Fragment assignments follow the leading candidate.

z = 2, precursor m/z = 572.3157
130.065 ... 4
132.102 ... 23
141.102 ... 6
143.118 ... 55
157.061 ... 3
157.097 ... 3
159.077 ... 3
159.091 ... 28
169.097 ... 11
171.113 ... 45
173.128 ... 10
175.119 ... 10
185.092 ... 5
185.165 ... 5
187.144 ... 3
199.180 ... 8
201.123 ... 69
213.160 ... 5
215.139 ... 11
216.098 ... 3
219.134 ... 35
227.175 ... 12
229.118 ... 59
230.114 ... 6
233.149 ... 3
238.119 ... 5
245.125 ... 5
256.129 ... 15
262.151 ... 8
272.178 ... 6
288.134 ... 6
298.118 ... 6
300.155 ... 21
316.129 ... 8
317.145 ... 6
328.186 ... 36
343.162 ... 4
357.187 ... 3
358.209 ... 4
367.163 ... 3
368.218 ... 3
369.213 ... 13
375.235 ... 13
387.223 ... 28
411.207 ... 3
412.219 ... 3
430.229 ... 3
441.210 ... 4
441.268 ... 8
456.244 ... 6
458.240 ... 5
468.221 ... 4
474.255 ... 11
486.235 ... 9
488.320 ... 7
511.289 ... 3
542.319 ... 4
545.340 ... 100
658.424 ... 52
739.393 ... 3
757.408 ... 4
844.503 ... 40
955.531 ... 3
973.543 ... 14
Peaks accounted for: a2+ = 201.12; b2+ = 229.12; b3+ = 328.19; y2+ = 219.13; y4+ = 387.22; y1+ = 132.10; internal-SPA = 256.13; y4-H2O+ = 369.21; y5+ = 474.26; b4+ = 441.27; y5-H2O+ = 456.24; internal-TQS = 317.15; internal-SPA-H2O = 238.12; b7+ = 757.41; internal-SPAS = 343.16; b5+ = 542.32; b7-H2O+ = 739.39; internal-LTQS = 430.23
Peptide call: DIVLTQSPASL (0.99)
Elemental formula: C50H86N12O18; Mass error: -1.3 ppm; Backbone bonds with an ion: 8 of 10; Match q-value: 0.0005; Precursor neutral mass: 1142.617 Da; Termini: one end was not made by the enzyme

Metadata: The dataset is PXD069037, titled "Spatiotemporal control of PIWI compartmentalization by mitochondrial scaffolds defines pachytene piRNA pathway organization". Species sampled: Mus musculus. Sample conditions: material: testis; genotype: wild type; time: adult; extract: immunoprecipitate. Proteins were proteolysed with trypsin. Source instrument: Q Exactive. Fragment m/z values are singly charged equivalents where a charge could be assigned, and as recorded otherwise.